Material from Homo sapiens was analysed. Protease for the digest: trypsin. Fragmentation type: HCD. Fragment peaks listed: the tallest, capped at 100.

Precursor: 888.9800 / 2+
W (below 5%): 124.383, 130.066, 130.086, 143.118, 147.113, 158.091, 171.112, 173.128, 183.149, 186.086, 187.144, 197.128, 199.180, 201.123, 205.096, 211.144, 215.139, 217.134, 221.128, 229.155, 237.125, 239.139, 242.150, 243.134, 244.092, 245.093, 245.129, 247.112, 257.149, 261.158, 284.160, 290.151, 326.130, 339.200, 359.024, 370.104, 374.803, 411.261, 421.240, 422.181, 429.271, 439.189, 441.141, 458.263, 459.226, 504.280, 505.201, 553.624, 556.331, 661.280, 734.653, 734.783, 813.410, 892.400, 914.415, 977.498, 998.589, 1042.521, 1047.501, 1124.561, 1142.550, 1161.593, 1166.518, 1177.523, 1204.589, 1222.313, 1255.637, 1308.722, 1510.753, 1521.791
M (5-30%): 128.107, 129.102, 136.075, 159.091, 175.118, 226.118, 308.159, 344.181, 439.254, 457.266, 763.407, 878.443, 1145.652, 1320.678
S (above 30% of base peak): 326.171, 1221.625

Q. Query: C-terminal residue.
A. The residue is arginine (R).

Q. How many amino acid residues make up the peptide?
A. The peptide is 15 residues long.

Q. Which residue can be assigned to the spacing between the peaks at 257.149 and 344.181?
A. The gap comes to 87.032. The residue that fits is serine (S), residue mass 87.032.

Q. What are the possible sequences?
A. [Acetyl]-LTSLVPFVDAFQLER
Assignment confidence: 99%
Competing matches: none close

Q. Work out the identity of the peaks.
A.
a1 128.107
y1-NH3 158.091
internal SL-CO 173.128
y1 175.118
internal VP 197.128
internal SL 201.123
internal LE-CO 215.139
internal PF-CO 217.134
a2 229.155
b2-H2O 239.139
internal QL 242.150
internal LE 243.134
internal PF 245.129
b2 257.149
b3-H2O 326.171
b3 344.181
a4 429.271
b4-H2O 439.254
b4 457.266
internal PFVD 459.226
b5 556.331
y6 763.407
y7 878.443
y8 977.498
y9 1124.561
y10-NH3 1204.589
y10 1221.625
y11 1320.678

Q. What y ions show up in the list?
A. y1, y6, y7, y8, y9, y10 and y11.

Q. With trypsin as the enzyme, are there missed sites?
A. None were missed.